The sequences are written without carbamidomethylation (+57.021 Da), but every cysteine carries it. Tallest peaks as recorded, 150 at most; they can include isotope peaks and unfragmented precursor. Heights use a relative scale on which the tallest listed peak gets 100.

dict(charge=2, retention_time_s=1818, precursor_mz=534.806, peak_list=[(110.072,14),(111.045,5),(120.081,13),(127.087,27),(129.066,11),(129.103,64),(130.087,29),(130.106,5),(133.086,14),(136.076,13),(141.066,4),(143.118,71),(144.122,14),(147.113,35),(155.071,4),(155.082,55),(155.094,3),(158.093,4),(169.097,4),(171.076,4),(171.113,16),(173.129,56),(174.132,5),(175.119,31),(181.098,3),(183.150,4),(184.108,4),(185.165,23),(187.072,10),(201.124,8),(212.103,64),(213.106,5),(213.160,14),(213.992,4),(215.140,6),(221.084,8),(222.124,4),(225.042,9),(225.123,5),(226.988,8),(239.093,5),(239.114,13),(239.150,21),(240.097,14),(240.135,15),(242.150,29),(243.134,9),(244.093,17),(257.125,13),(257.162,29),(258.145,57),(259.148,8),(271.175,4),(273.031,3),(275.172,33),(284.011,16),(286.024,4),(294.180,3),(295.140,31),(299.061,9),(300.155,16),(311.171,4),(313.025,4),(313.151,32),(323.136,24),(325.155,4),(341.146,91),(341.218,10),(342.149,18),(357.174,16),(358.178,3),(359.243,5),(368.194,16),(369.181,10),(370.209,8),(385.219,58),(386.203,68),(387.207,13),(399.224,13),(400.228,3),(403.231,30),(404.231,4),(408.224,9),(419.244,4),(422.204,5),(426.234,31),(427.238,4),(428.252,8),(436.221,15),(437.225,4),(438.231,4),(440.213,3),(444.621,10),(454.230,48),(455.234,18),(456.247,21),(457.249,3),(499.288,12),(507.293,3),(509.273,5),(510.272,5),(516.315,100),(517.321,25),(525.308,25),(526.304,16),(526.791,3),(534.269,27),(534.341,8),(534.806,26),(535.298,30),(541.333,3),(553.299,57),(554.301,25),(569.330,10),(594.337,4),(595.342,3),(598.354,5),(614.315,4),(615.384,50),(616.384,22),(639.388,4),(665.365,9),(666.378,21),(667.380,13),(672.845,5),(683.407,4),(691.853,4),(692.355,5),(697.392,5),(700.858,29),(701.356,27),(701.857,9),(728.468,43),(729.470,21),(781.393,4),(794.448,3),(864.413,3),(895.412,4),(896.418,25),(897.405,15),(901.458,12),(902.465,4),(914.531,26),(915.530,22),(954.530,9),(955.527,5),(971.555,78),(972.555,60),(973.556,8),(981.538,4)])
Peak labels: y1 147.113; y2 275.172; y3 403.231; y4 516.315; y5 615.384; y6 728.468; y8 914.531; y9 971.555; b2 155.082; b3 212.103; b4 341.146; b5 454.230; b6 553.299; b7 666.378; b8 794.448; y1-H2O 129.103; y1-NH3 130.087; y2-H2O 257.162; y2-NH3 258.145; y3-H2O 385.219; y3-NH3 386.203; y4-NH3 499.288; y5-NH3 598.354; y9-NH3 954.530; b4-H2O 323.136; b5-H2O 436.221; a2 127.087; a3 184.108; a4 313.151; a5 426.234; a6 525.308; p^2 534.806; LV-CO internal 185.165; GE internal 187.072; LV internal 213.160; EL-CO internal 215.140; EL-H2O internal 225.123; IQ internal 242.150; EL internal 243.134; GGE internal 244.093; QQ internal 257.125; GEL internal 300.155; VIQ internal 341.218; IQQ internal 370.209; GELV internal 399.224; y1-H2O 13C 130.106; b3 13C 213.106; y2-NH3 13C 259.148; b4 13C 342.149; y3-NH3 13C 387.207; GELV internal 13C 400.228; y3 13C 404.231; a5 13C 427.238; b5-H2O 13C 437.225; b5 13C 455.234; y4 13C 517.321; b6 13C 554.301; y5 13C 616.384; b7 13C 667.380; y6 13C 729.470; y8 13C 915.530; y9-NH3 13C 955.527; y9 13C 972.555; y9 13C2 973.556
Assignment: PGGELVIQQK
Reliability: 0.99
Mods: none; Calculated mass: 1067.5975 Da; Cleavages seen: 9 of 9; Source protein: GTPase Era, mitochondrial (ERAL1, O75616); Residues: 379-388; Protein's organism: Homo sapiens; Stretches of unproven order: none

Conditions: The analysed material came from Homo sapiens. Peptide fragmentation: HCD.